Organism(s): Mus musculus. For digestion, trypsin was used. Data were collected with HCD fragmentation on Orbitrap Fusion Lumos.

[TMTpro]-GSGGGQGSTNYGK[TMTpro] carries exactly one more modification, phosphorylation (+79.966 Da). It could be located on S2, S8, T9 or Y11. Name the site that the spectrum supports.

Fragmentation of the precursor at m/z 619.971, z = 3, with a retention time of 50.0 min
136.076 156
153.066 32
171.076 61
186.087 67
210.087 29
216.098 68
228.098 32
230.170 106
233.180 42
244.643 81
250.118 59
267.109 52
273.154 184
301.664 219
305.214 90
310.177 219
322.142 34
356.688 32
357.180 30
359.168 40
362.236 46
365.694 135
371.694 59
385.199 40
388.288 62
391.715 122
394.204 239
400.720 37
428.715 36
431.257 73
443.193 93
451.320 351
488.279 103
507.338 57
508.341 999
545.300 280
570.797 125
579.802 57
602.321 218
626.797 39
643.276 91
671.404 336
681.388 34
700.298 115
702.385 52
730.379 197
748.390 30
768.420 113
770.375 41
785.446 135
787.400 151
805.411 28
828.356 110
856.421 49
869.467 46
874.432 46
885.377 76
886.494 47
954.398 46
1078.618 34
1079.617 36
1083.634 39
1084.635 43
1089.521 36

S2 carries the modification: [TMTpro]-GS[Phospho]GGGQGSTNYGK[TMTpro]. The signal assigned to b4 at 643.276, b5 at 700.298 and b6 at 828.356 is compatible with S2 and not with S8. The fragment evidence, b4 at 643.276, b5 at 700.298 and b6 at 828.356, agrees with S2 but not with T9. Supporting ion data: y3 at 671.404, b5 at 700.298 and y4 at 785.446. Fit: S2, not Y11.

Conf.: 0.99
Fragment annotation: 451.320 y1 | 508.341 y2 | 671.404 y3 | 785.446 y4 | 886.494 y5 | 579.802 y8²⁺ | 362.236 b1 | 643.276 b4 | 700.298 b5 | 828.356 b6 | 885.377 b7 | 768.420 y4-NH3 | 869.467 y5-NH3 | 570.797 y8-H2O²⁺ | 431.257 b2-H3PO4 | 488.279 b3-H3PO4 | 545.300 b4-H3PO4 | 602.321 b5-H3PO4 | 730.379 b6-H3PO4 | 787.400 b7-H3PO4 | 874.432 b8-H3PO4 | 954.398 b8-H2O | 1089.521 b10-H3PO4 | 186.087 internal GQ | 216.098 internal TN | 136.076 imm. Y | 305.214 tag ion